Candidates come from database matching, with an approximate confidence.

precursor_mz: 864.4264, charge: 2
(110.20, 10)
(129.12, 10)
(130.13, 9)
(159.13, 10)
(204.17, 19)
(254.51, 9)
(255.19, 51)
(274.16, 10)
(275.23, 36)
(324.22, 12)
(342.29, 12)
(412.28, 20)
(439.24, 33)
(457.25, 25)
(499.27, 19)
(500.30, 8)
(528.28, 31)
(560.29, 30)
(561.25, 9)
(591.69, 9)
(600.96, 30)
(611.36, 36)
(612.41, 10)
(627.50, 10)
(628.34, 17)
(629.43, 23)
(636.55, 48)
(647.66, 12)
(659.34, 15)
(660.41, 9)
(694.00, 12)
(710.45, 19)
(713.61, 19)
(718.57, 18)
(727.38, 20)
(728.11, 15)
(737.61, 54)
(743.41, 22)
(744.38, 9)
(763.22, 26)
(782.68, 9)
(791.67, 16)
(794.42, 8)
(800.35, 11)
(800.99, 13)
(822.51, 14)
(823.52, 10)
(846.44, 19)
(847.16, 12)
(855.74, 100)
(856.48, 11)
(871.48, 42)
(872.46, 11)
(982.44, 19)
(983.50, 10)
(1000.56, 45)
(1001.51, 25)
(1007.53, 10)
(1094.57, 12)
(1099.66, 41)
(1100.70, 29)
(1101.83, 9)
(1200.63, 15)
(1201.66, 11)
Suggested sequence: [Formyl]-LLSDATVEKDESHAGK
Conf.: 85%
Formula: C72H118N20O29; Calculated monoisotopic mass: 1726.8374 Da; Bond coverage: 13 of 15; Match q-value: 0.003; Species: Homo sapiens; Neutral mass: 1726.838 Da
Assigned peaks:
- immonium H, 110.20
- y1-H2O, 129.12
- y2, 204.17
- b2, 255.19
- y3, 275.23
- b3-H2O, 324.22
- b3, 342.29
- y4, 412.28
- b4-H2O, 439.24
- b4, 457.25
- y5, 499.27
- b5, 528.28
- y11(2+), 600.96
- b6-H2O, 611.36
- b6-H2O iso1, 612.41
- y6, 628.34
- b6, 629.43
- y12(2+), 636.55
- y13(2+), 694.00
- b7-H2O, 710.45
- y14(2+), 737.61
- y7, 743.41
- y7 iso1, 744.38
- prec-H2O(2+), 855.74
- y8, 871.48
- y8 iso1, 872.46
- y9, 1000.56
- y9 iso1, 1001.51
- y10, 1099.66
- y10 iso1, 1100.70
- y11, 1200.63
- y11 iso1, 1201.66

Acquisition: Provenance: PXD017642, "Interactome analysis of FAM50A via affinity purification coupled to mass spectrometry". The sample originates from Homo sapiens. The sample was digested using trypsin. Spectra were acquired by HCD fragmentation; the instrument was Orbitrap Fusion. Fragment m/z values are accurate only to about 0.5.